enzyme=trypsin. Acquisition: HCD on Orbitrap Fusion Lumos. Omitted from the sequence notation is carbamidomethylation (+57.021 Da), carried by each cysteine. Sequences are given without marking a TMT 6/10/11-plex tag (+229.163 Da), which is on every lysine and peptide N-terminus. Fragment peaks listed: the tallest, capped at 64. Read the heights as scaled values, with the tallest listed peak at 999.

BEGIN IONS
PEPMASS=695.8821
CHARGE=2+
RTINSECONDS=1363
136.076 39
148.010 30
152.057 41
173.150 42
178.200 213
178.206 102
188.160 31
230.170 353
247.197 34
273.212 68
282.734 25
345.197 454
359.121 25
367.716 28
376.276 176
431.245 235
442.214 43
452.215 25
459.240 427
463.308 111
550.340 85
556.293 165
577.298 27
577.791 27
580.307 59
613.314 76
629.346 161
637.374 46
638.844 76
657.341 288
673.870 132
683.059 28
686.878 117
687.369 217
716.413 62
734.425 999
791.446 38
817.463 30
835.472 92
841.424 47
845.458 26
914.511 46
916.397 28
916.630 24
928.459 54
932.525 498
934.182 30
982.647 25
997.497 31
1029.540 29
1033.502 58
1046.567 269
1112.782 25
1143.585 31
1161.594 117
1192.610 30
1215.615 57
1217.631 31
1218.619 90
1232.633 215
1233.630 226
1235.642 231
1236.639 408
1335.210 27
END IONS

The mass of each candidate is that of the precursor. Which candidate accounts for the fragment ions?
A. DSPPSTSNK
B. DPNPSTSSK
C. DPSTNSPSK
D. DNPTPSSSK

Option: D; peptide: DNPTPSSSK.

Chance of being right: 0.99
What each peak is: 734.425: y5, 932.525: y7, 345.197: b1, 459.240: b2, 230.170: cleaved tag, 657.341: b4, 1046.567: y8, 431.245: a2, 687.369: prec-NH3²⁺, 376.276: y1, 556.293: b3, 629.346: a4, 686.878: prec-H2O²⁺, 463.308: y2, 835.472: y6, 550.340: y3, 716.413: y5-H2O, 928.459: b7, 841.424: b6, 637.374: y4, 914.511: y7-H2O, 442.214: b2-NH3, 817.463: y6-H2O, 1029.540: y8-NH3, 367.716: y5²⁺